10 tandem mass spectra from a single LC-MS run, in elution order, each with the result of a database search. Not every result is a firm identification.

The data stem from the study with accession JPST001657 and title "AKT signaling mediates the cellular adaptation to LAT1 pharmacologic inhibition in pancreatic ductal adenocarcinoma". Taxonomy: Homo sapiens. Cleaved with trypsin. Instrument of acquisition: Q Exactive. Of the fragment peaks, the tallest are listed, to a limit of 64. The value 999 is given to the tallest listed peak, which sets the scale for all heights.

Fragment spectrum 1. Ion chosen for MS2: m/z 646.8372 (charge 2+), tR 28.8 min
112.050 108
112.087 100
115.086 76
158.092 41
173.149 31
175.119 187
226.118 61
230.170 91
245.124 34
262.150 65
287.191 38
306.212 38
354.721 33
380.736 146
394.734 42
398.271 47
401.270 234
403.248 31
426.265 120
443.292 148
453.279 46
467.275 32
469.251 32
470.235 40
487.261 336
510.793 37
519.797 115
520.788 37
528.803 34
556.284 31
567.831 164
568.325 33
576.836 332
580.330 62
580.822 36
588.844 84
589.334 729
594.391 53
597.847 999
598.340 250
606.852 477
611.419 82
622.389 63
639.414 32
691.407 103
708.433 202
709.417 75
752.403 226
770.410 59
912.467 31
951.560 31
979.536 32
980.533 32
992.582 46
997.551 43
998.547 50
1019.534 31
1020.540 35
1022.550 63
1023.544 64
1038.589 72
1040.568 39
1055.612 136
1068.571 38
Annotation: y1 (175.119) | y2 (262.150) | y4 (487.261) | b1 (287.191) | b2 (443.292) | b4 (639.414) | y1-NH3 (158.092) | y2-NH3 (245.124) | y4-H2O (469.251) | y4-NH3 (470.235) | y5-H3PO4 (556.284) | y7-H3PO4 (752.403) | b2-NH3 (426.265) | b4-NH3 (622.389) | b5-H3PO4 (708.433) | b5-H3PO4++ (354.721) | b6-H3PO4++ (403.248) | b7-H3PO4++ (467.275) | b8-H3PO4++ (510.793) | a4 (611.419) | precursor-H3PO4++ (597.847) | immonium R-NH3 (112.087) | intact tag (230.170)
First choice: [TMT6plex]-GRPVS[Phospho]PQSR
Conf.: 99%
Next best: none close
Molecular formula: C48[13C]4H91N17[15N]O18P
Error: -0.2 ppm
Neutral mass: 1291.660 Da

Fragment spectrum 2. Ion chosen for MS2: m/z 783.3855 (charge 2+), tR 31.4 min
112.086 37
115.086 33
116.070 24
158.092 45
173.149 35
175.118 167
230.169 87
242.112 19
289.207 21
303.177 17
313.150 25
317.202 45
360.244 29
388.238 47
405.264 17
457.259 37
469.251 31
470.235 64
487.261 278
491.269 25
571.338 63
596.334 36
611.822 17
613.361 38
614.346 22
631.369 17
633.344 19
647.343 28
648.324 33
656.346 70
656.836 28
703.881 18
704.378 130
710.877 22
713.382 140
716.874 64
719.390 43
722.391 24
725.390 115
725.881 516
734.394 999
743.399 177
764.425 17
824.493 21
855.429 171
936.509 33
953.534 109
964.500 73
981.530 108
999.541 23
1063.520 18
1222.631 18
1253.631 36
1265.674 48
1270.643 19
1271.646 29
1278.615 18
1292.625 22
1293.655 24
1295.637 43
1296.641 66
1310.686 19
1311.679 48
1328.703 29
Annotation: y1 (175.118) | y3 (303.177) | y5 (487.261) | y9 (855.429) | b1 (317.202) | b2 (388.238) | y1-NH3 (158.092) | y5-H2O (469.251) | y5-NH3 (470.235) | b3-H3PO4 (457.259) | b4-H3PO4 (613.361) | b8-H3PO4 (981.530) | b8-H3PO4++ (491.269) | b11-H3PO4 (1222.631) | b11-H3PO4++ (611.822) | b12-H3PO4++ (647.343) | a1 (289.207) | a2 (360.244) | precursor-H3PO4++ (734.394) | int PSG (242.112) | int PSGA (313.150) | immonium R-NH3 (112.086) | intact tag (230.169)
First choice: [TMT6plex]-SAS[Phospho]RPAAEPSGAR
Conf.: 99%
Next best: none close
Molecular formula: C58[13C]4H106N20[15N]O24P
Error: +0.2 ppm
Neutral mass: 1564.756 Da

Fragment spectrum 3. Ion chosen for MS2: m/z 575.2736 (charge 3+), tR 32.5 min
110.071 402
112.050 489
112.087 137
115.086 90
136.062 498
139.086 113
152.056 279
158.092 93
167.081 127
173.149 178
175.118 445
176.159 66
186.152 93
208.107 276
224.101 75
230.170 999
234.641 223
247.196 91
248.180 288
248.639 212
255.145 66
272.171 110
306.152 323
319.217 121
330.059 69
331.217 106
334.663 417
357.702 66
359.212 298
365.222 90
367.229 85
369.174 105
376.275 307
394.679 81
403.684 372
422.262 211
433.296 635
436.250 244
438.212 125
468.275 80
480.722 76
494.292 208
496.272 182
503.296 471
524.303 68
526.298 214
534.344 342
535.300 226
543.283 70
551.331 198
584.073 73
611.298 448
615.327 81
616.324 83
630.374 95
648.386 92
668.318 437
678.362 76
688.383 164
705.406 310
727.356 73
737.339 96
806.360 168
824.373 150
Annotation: y1 (376.275) | y2 (433.296) | y3 (534.344) | y4 (648.386) | y5 (705.406) | b1 (359.212) | b2 (496.272) | b2++ (248.639) | b3 (611.298) | b3++ (306.152) | b4 (668.318) | b4++ (334.663) | y4-H2O (630.374) | y5-NH3 (688.383) | b5-H2O (737.339) | b5-H2O++ (369.174) | b6-H3PO4 (824.373) | a1 (331.217) | a2 (468.275) | immonium H (110.071) | intact tag (230.170)
First choice: [TMT6plex]-EHDGSS[Phospho]PGNTGK[TMT6plex]
Conf.: 55%
Next best: [TMT6plex]-EHDGS[Phospho]SPGNTGK[TMT6plex], probability 45%
Neutral mass: 1722.799 Da

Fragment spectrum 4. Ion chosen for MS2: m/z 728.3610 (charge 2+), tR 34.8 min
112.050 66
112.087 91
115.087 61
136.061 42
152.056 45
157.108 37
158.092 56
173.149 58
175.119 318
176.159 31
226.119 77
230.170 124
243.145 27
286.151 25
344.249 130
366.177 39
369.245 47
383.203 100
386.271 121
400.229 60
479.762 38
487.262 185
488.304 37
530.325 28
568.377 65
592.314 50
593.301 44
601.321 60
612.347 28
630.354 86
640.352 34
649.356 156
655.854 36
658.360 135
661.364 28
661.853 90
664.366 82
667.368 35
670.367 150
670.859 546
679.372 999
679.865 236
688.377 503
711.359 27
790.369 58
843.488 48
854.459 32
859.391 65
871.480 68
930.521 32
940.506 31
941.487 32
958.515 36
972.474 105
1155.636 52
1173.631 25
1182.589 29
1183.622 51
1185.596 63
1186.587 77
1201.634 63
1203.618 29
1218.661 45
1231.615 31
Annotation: y1 (175.119) | y3 (400.229) | y4 (487.262) | y7 (790.369) | b1 (386.271) | y1-H2O (157.108) | y1-NH3 (158.092) | y2-NH3 (286.151) | y3-NH3 (383.203) | y8-H3PO4 (859.391) | y9-H3PO4 (972.474) | b3-H3PO4 (568.377) | b6-H3PO4 (871.480) | b7-H3PO4 (958.515) | b7-H3PO4++ (479.762) | b9-H3PO4 (1183.622) | b9-H3PO4++ (592.314) | precursor-H3PO4++ (679.372) | immonium R-NH3 (112.087) | intact tag (230.170)
First choice: [TMT6plex]-RLS[Phospho]SSESPQR
Conf.: 95%
Next best: none close
Molecular formula: C53[13C]4H100N18[15N]O23P
Error: -0.5 ppm
Neutral mass: 1454.707 Da

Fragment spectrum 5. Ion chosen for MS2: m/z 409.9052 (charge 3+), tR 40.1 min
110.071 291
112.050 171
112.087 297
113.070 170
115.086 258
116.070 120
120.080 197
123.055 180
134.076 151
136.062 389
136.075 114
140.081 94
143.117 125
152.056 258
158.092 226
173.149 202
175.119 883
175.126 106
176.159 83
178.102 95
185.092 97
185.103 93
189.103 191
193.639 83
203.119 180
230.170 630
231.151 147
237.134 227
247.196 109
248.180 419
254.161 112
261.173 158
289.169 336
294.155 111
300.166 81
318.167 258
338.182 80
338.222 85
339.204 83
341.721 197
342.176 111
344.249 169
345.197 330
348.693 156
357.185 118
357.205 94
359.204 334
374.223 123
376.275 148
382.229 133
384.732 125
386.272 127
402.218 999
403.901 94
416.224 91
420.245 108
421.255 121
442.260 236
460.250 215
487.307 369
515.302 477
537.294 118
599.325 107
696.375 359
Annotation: y1 (175.119) | y3 (359.204) | y4 (460.250) | y6++ (357.205) | y8++ (442.260) | b1 (345.197) | b2 (402.218) | b3 (515.302) | b5++ (384.732) | y1-NH3 (158.092) | y3-NH3 (342.176) | y5-NH3 (599.325) | y5-NH3++ (300.166) | y6-NH3 (696.375) | y6-NH3++ (348.693) | a2 (374.223) | a3 (487.307) | precursor-H2O+++ (403.901) | immonium R-NH3 (112.087) | intact tag (230.170)
First choice: [TMT6plex]-DGLPRTPSR
Conf.: 99%
Next best: none close
Molecular formula: C49[13C]4H91N16[15N]O16
Error: +0.3 ppm
Neutral mass: 1226.694 Da

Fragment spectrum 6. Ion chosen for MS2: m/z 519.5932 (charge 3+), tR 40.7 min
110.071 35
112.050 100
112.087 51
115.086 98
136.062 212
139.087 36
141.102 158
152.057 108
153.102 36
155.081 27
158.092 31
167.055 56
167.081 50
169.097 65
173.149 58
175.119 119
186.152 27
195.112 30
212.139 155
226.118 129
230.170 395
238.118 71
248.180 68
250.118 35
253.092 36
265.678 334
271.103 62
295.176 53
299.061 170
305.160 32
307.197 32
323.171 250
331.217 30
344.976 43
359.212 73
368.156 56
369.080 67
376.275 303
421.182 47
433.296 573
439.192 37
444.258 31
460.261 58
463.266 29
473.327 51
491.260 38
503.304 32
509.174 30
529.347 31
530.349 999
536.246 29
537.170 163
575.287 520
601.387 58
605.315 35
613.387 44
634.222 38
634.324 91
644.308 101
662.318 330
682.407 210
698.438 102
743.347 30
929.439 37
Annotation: y1 (376.275) | y2 (433.296) | y3 (530.349) | y3++ (265.678) | b1 (359.212) | b2 (460.261) | b3 (575.287) | b4 (662.318) | y4-H3PO4 (613.387) | y4-H3PO4++ (307.197) | b4-H2O (644.308) | b7-H3PO4 (929.439) | a1 (331.217) | a4 (634.324) | int PG (155.081) | intact tag (230.170)
First choice: [TMT6plex]-ETDSPST[Phospho]PGK[TMT6plex]
Conf.: 95%
Next best: [TMT6plex]-ETDSPS[Phospho]TPGK[TMT6plex], probability 5%
Molecular formula: C57[13C]8H108N13[15N]2O26P
Error: +2.6 ppm
Neutral mass: 1555.758 Da

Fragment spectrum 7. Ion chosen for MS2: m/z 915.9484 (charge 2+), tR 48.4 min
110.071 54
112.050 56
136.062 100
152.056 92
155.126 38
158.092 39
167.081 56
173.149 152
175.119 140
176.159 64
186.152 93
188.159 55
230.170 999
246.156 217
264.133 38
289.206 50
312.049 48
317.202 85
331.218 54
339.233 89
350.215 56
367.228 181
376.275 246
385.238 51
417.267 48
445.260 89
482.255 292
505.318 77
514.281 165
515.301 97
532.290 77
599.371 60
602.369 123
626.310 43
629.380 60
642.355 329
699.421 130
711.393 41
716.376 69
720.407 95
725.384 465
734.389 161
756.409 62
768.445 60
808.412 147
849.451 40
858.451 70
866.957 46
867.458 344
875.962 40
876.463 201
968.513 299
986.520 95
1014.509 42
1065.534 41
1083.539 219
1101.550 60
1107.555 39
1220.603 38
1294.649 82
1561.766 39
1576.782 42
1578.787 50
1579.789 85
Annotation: y1 (376.275) | y2 (505.318) | y4 (720.407) | y5 (849.451) | b1 (317.202) | b2 (445.260) | b3-H3PO4 (514.281) | b5-H3PO4 (756.409) | a1 (289.206) | a2 (417.267) | precursor-H3PO4++ (866.957) | intact tag (230.170)
First choice: [TMT6plex]-SQS[Phospho]IEQESQEK[TMT6plex]
Conf.: 90%
Next best: none close
Molecular formula: C67[13C]8H126N17[15N]2O31P
Error: +0.5 ppm
Neutral mass: 1829.882 Da

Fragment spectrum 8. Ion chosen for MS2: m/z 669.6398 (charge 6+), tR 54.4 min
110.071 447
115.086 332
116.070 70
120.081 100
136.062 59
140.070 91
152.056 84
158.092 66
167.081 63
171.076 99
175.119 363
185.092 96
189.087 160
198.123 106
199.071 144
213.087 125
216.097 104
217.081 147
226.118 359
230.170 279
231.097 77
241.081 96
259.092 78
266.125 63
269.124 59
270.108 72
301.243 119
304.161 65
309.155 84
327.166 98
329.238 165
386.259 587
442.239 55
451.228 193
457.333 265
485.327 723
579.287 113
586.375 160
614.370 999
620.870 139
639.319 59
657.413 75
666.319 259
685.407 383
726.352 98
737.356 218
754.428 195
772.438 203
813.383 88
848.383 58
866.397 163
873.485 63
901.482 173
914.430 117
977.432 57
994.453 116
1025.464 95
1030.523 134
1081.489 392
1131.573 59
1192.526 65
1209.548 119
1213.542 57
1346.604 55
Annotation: y1 (175.119) | y2 (304.161) | y3 (451.228) | y3++ (226.118) | y4 (579.287) | y5 (666.319) | y6 (737.356) | y7 (866.397) | y8 (994.453) | y9 (1081.489) | y10 (1209.548) | y11 (1346.604) | b1 (329.238) | b2 (386.259) | b3 (485.327) | b4 (614.370) | b5 (685.407) | b6 (772.438) | b7 (901.482) | b8 (1030.523) | b9 (1131.573) | y1-NH3 (158.092) | y7-H2O (848.383) | y8-NH3 (977.432) | y10-NH3 (1192.526) | b6-H2O (754.428) | a1 (301.243) | a3 (457.333) | a4 (586.375) | a5 (657.413) | a7 (873.485) | int TS-H2O (171.076) | int TS (189.087) | int SE-H2O (199.071) | int ET-H2O (213.087) | int QS (216.097) | int SE (217.081) | int ET (231.097) | int EE-H2O (241.081) | int EE (259.092) | int HQ (266.125) | int TPQ-H2O (309.155) | int TPQ (327.166) | immonium H (110.071) | immonium F (120.081) | intact tag (230.170)
First choice: [TMT6plex]-VGVEASEETPQTSSSSARPGTPS[Phospho]DHQSQEASQFER
Conf.: 15%
Next best: [TMT6plex]-VGVEASEETPQTSSSSARPGT[Phospho]PSDHQSQEASQFER, probability 15%; [TMT6plex]-VGVEASEETPQTS[Phospho]SSSARPGTPSDHQSQEASQFER, probability 15%; [TMT6plex]-VGVEASEETPQTSS[Phospho]SSARPGTPSDHQSQEASQFER, probability 10%
Neutral mass: 4011.795 Da

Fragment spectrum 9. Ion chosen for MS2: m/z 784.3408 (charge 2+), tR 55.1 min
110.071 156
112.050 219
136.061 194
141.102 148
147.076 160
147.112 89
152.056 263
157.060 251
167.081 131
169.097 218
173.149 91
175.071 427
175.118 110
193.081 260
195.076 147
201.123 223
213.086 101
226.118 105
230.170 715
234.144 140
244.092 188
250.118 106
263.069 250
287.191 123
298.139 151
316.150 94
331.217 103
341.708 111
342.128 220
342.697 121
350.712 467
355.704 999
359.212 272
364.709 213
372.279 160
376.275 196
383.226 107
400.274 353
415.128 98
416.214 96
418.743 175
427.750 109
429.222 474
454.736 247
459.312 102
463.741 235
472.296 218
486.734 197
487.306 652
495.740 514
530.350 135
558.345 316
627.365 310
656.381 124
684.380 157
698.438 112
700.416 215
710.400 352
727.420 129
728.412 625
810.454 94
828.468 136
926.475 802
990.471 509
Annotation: y2 (193.081) | b1 (287.191) | b2 (400.274) | b3 (487.306) | b4 (558.345) | y2-H2O (175.071) | b5-H3PO4 (627.365) | b6-H3PO4 (728.412) | b8-H3PO4 (990.471) | a2 (372.279) | a3 (459.312) | a4 (530.350) | int DLS-H2O (298.139) | int DLS (316.150) | intact tag (230.170)
First choice: [TMT6plex]-GLSAS[Phospho]TM[Oxidation]DLSSSS
Conf.: 85%
Next best: [TMT6plex]-GLSAST[Phospho]M[Oxidation]DLSSSS, probability 15%
Molecular formula: C56[13C]4H104N14[15N]O29PS
Error: -1.1 ppm
Neutral mass: 1566.667 Da

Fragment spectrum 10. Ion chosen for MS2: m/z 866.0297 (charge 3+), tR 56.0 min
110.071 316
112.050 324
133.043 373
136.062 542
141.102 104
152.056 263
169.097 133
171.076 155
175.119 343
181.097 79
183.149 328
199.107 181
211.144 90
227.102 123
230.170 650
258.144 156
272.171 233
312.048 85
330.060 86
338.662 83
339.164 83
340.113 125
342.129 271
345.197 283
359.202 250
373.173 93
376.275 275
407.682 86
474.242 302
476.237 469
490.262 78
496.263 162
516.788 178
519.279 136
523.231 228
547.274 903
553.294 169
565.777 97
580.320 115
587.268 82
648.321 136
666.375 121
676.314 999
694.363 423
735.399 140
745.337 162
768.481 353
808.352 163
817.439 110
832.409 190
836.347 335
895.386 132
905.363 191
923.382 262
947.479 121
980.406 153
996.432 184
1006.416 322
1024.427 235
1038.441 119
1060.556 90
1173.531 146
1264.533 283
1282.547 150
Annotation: y1 (175.119) | y2 (272.171) | y3 (359.202) | y4 (496.263) | y6 (694.363) | b1 (345.197) | b2 (476.237) | b3 (547.274) | b4 (676.314) | b5 (836.347) | b6 (923.382) | b7 (1024.427) | y9-H3PO4 (1038.441) | y11-H3PO4 (1264.533) | b6-H2O (905.363) | b7-H2O (1006.416) | a3 (519.279) | a4 (648.321) | a5 (808.352) | a6 (895.386) | a7 (996.432) | int TP-H2O (181.097) | int PL-CO (183.149) | int TP (199.107) | int PL (211.144) | int PE (227.102) | int PED (342.129) | immonium H (110.071) | immonium C(cam) (133.043) | intact tag (230.170)
First choice: [TMT6plex]-DMAEC[Carbamidomethyl]STPLPEDC[Carbamidomethyl]S[Phospho]PTHSPR
Conf.: 99%
Next best: none close
Molecular formula: C99[13C]4H164N28[15N]O41PS3
Error: +1.1 ppm
Neutral mass: 2595.067 Da